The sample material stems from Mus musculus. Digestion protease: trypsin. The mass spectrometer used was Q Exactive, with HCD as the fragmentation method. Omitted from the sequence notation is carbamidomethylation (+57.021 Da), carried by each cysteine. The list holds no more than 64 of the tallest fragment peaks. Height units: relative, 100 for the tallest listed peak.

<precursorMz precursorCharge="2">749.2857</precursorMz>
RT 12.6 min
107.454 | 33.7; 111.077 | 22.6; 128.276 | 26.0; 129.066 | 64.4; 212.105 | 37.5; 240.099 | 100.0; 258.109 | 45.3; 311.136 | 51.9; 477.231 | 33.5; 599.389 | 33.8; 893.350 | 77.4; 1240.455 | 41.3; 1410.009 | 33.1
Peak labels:
m/z 240.10: b2-18
m/z 258.11: b2
m/z 311.14: b3-18
m/z 477.23: y4
m/z 893.35: y8
m/z 1240.46: y11
Top hit: EQAEM[+15.9949]DDADNSEK
How sure: 90%
Chemical formula: C56H88N16O30S
Bond coverage: 3 of 12
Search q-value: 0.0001
Stretches of unproven order: E1-Q2, A3-M5, D6-D9, N10-K13